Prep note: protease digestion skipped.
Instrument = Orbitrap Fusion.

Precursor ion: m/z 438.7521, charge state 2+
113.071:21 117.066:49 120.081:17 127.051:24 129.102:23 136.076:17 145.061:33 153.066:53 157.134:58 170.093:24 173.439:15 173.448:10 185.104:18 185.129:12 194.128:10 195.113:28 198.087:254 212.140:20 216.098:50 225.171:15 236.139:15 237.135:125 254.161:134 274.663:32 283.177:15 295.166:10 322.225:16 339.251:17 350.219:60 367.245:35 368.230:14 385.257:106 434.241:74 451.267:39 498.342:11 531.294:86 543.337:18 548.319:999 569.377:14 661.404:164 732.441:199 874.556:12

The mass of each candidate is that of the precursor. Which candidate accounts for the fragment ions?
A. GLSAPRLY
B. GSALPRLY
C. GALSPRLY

Choice B, GSALPRLY. In terms of matched b and y ions, the counts are 4 for A, 8 for B and 4 for C.

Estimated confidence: near certain
Assigned peaks:
* 548.32 = y4
* 198.09 = b3-H2O
* 732.44 = y6
* 661.40 = y5
* 254.16 = internal PR
* 531.29 = y4-NH3
* 434.24 = y3-NH3
* 157.13 = internal AL-CO
* 216.10 = b3
* 117.07 = a2
* 451.27 = y3
* 367.25 = internal LPR
* 145.06 = b2
* 274.66 = y4++
* 127.05 = b2-H2O
* 136.08 = immonium Y
* 185.13 = internal AL
* 295.17 = y2